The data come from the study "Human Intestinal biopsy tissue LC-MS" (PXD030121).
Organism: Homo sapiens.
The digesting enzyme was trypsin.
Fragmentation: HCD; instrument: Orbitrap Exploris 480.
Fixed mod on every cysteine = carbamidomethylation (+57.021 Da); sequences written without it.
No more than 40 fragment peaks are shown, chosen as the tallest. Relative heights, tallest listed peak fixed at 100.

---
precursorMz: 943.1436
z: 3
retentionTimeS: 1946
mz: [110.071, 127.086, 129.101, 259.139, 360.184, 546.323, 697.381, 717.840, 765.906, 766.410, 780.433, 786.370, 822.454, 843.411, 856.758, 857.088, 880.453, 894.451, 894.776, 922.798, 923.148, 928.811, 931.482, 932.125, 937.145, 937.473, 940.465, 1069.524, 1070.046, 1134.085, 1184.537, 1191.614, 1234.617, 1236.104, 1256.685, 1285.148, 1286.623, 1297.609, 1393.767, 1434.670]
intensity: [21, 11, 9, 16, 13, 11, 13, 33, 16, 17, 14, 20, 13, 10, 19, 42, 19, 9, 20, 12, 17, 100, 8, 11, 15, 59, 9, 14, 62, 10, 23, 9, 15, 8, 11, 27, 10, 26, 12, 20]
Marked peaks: 546.323 y5; 780.433 y7 +PH; 940.465 y8 +C; 1184.537 y10 +DE; 1297.609 y11 +L; 1434.670 y12 +H; 717.840 y12++; 786.370 y13++ +H; 1070.046 y18++; 1134.085 y19++ +K; 1234.617 y21++ +SN; 1285.148 y22++ +T; 259.139 b2 +SK(carb); 360.184 b3 +T; 1256.685 b11; 1393.767 b12 +H; 697.381 b12++; 765.906 b13++ +H; 822.454 b14++ +L; 129.101 y1-H2O; 937.145 prec-H2O+++; 937.473 prec-NH3+++; 110.071 imm. H; 766.410 b13++ isotope
Possible sequences:
1) SK(carb)TSNKPLMIIHHLDECPHSQALK, probable
Modifications: carbamylation on K2
Formula: C121H199N37O37S2
Calculated mass: 2826.4269 Da
Error: -6.3 ppm
Explained intensity: 61%
Bonds covered: 11 of 23
Organism: Homo sapiens